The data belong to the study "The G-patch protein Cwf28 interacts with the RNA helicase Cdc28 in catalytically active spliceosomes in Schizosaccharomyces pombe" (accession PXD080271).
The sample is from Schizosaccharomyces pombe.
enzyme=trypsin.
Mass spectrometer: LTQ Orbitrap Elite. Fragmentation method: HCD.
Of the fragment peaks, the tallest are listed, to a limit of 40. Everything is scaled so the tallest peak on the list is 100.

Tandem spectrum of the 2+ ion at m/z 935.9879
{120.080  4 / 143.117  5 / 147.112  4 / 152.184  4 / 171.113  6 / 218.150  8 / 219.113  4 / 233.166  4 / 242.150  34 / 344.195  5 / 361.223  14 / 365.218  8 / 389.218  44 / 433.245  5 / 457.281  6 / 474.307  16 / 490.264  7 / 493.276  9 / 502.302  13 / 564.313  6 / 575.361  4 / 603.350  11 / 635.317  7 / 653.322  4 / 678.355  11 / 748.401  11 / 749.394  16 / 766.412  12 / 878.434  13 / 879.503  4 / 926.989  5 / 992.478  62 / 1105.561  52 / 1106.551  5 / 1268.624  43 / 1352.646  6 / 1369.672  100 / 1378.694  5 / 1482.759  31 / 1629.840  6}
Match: GIAFITYLNEANAQFAK (0.99)
Mods: none
Formula: C87H131N21O25
Monoisotopic mass: 1869.9625 Da
Precursor mass error: -0.7 ppm
Measured neutral mass: 1869.961 Da
Peak assignments:
* 120.080 = imm. F
* 143.117 = a2+
* 147.112 = y1+
* 171.113 = b2+
* 218.150 = y2+
* 219.113 = internal AF
* 242.150 = b3+
* 361.223 = a4+
* 365.218 = y3+
* 389.218 = b4+
* 433.245 = internal AFIT
* 474.307 = a5+
* 493.276 = y4+
* 502.302 = b5+
* 564.313 = y5+
* 603.350 = b6+
* 678.355 = y6+
* 748.401 = b7-H2O+
* 749.394 = y7+
* 766.412 = b7+
* 878.434 = y8+
* 879.503 = b8+
* 926.989 = precursor-H2O++
* 992.478 = y9+
* 1105.561 = y10+
* 1268.624 = y11+
* 1352.646 = y12-NH3+
* 1369.672 = y12+
* 1378.694 = b13+
* 1482.759 = y13+